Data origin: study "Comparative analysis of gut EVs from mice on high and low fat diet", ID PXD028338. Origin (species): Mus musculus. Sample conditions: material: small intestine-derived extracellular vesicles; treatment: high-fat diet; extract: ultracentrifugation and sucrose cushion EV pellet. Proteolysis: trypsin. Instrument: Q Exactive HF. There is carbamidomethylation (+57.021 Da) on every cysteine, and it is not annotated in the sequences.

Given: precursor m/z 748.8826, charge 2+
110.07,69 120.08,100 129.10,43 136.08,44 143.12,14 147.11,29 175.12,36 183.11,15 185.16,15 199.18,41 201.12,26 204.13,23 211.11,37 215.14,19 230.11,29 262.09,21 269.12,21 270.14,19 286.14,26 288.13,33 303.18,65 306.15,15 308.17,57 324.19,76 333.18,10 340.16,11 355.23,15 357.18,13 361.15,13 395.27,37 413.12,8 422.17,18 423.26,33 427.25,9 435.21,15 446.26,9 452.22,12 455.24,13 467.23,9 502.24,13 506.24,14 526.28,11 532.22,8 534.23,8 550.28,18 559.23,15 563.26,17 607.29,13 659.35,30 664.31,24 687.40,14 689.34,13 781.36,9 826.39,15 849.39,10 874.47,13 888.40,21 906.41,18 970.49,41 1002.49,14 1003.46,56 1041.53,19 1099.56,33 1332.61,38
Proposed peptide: (pyro)-QVLVAPGNAGTACAGK - high, 99%
Formula: C63H105N19O21S; Calculated mass: 1495.7453 Da; Bond coverage: 12 of 15; Protein match: Trifunctional purine biosynthetic protein adenosine-3 (Gart, Q64737); Residues: 29-44; Organism: Mus musculus; Observed mass: 1495.751 Da; Order not fixed by the main ion series: Q1-V2, N8-A9, C13-A14
Peak annotations: y1+ 147.11 | y2+ 204.13 | y4+ 435.21 | y5+ 506.24 | y6+ 607.29 | y7+ 664.31 | y9+ 849.39 | y10+ 906.41 | y11+ 1003.46 | y11++ 502.24 | b2+ 211.11 | b3+ 324.19 | b4+ 423.26 | y1-H2O+ 129.10 | y10-H2O+ 888.40 | a2+ 183.11 | a4+ 395.27 | int(AGT) 230.11 | int(PGN) 269.12 | int(APGN) 340.16